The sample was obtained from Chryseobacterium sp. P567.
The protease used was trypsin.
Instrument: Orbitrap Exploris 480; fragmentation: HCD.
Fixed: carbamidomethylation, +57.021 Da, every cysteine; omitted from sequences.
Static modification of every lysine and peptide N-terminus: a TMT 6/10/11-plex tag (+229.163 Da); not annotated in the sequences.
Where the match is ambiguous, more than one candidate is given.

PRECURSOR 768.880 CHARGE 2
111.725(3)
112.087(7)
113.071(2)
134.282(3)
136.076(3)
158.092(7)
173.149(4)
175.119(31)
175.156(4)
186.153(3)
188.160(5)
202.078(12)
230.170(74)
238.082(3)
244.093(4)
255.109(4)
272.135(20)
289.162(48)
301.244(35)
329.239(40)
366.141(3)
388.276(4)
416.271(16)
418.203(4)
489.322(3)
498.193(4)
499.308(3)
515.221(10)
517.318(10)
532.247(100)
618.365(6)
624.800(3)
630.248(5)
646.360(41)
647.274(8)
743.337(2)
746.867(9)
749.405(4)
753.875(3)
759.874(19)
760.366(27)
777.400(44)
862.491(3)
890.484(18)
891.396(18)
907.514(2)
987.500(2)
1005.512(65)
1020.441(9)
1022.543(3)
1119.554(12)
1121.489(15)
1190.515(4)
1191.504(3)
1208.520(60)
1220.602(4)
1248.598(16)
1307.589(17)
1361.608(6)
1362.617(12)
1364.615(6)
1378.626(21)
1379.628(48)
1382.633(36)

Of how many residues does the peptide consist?
It contains 11 residues.

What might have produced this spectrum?
VSTEMLDNENR
Posterior probability: 99%

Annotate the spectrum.
- y1, 175.12
- y2, 289.16
- y3, 418.20
- y4, 532.25
- y5, 647.27
- y7, 891.40
- y8, 1020.44
- y9, 1121.49
- y10, 1208.52
- b1, 329.24
- b2, 416.27
- b3, 517.32
- b4, 646.36
- b5, 777.40
- b6, 890.48
- b7, 1005.51
- b8, 1119.55
- b9, 1248.60
- y1-NH3, 158.09
- y2-NH3, 272.14
- y4-NH3, 515.22
- y5-NH3, 630.25
- y6-NH3, 743.34
- y10-H2O, 1190.52
- y10-NH3, 1191.50
- b3-H2O, 499.31
- b7-H2O, 987.50
- a1, 301.24
- a2, 388.28
- a3, 489.32
- a4, 618.37
- a5, 749.41
- a6, 862.49
- a9, 1220.60
- precursor-H2O²⁺, 759.87
- internal NE, 244.09
- imm. R-NH3, 112.09
- whole tag, 230.17

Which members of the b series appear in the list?
b1, b2, b3, b4, b5, b6, b7, b8 and b9.

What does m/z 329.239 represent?
m/z 329.239 is assigned as b1, that is, the first residue (V), charge 1+.

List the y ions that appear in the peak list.
y1, y2, y3, y4, y5, y7, y8, y9 and y10.

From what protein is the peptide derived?
YceI family protein (EU348_16195, A0A411DQM5, Chryseobacterium indologenes), residues 192 to 202.